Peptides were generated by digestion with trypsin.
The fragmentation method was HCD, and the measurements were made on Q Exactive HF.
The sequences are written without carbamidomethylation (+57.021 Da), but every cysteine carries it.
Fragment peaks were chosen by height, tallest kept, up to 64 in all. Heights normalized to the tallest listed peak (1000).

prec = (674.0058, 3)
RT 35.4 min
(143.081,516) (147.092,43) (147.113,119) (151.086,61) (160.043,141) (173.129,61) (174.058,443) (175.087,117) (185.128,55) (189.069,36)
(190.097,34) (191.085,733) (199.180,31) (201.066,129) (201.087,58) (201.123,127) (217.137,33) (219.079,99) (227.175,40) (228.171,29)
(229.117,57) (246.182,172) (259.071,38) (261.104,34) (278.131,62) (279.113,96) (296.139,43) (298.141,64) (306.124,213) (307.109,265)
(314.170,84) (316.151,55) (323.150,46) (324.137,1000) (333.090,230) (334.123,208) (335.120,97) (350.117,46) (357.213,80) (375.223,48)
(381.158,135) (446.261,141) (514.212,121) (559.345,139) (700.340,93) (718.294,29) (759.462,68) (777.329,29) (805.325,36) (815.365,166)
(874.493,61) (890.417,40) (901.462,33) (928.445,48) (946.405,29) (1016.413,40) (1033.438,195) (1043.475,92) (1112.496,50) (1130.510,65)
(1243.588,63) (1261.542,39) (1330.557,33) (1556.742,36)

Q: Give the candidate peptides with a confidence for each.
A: SMDNSRNLDLDSIIAEVK, probability 99%

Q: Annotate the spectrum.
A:
a2+: 191.09
b9+: 1033.44
y2+: 246.18
y4+: 446.26
y5+: 559.35
b2-H2O+: 201.07
y1+: 147.11
b2+: 219.08
internal IAE: 314.17
y3-H2O+: 357.21
y7+: 759.46
internal LDS-H2O: 298.14
y8+: 874.49
internal LDS: 316.15
b17-H2O++: 928.45
y3+: 375.22
b9-NH3+: 1016.41
b11+: 1261.54
b14-H2O+: 1556.74
b7+: 805.33
y16++: 901.46
b12-H2O+: 1330.56
y2-H2O+: 228.17
a7+: 777.33

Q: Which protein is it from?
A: Keratin, type II cytoskeletal 2 epidermal (KRT2, P35908, Homo sapiens), residues 336 to 353.

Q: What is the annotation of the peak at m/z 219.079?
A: The peak at m/z 219.079 is the ion b2+, which here means the first 2 residues (SM), charge 1+.